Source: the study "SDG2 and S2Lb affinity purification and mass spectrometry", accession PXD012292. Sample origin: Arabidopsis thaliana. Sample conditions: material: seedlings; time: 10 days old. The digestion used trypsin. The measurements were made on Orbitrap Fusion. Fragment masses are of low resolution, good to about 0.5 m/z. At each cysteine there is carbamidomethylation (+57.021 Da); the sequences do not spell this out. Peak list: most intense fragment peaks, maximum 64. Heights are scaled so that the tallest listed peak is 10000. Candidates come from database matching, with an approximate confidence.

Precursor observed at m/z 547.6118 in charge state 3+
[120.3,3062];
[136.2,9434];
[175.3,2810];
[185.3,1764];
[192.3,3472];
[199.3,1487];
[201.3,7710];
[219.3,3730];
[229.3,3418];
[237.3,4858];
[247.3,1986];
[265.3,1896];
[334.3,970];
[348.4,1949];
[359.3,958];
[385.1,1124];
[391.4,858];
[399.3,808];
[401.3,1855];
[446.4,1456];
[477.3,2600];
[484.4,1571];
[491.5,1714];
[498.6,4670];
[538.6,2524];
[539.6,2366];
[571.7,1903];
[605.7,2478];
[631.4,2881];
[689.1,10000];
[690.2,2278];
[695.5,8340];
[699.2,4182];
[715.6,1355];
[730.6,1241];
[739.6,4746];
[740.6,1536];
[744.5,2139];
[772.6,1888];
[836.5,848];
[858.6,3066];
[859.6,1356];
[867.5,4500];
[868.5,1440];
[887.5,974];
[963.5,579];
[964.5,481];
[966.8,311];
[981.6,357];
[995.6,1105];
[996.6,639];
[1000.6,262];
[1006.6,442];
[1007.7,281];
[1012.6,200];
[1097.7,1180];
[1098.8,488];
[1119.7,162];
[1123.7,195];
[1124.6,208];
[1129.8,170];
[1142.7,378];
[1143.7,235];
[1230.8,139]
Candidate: YTSFFHNINASALR - secure, 99%
Modified residues: none | Formula: C75H109N21O21 | Calculated mass: 1639.8107 Da | Mass error: +1.8 ppm | Matched intensity: 44% | Bonds covered: 11 of 13 | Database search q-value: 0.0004 | Measured neutral mass: 1639.814 Da | Order not shown by the fragments: S3-F4, A12-L13
Assigned peaks: 120.3 is immonium F | 136.2 is immonium Y | 175.3 is y1+ | 237.3 is a2+ | 265.3 is b2+ | 334.3 is b3-H2O+ | 359.3 is y3+ | 446.4 is y4+ | 498.6 is y9++ | 571.7 is y10++ | 631.4 is y6+ | 689.1 is y12++ | 730.6 is y13-H2O++ | 739.6 is y13++ | 744.5 is y7+ | 858.6 is y8+ | 859.6 is y8+ M+1 | 995.6 is y9+ | 996.6 is y9+ M+1 | 1124.6 is b9+ | 1142.7 is y10+ | 1143.7 is y10+ M+1